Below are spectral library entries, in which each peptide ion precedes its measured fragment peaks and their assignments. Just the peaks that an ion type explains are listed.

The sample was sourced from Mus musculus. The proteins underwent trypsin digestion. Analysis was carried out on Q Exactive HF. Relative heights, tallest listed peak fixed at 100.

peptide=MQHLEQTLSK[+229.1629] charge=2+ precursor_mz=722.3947
230.170	100	tag ion
260.106	4	b2
376.276	31	y1
379.154	17	b3-18
380.138	4	b3-17
397.165	49	b3
463.308	39	y2
482.254	3	a4
510.249	4	b4
576.392	18	y3
639.291	4	b5
677.440	19	y4
788.472	9	y5-17
805.498	12	y5
916.530	6	y6-18
934.539	20	y6
1047.625	11	y7
Match probability: 99%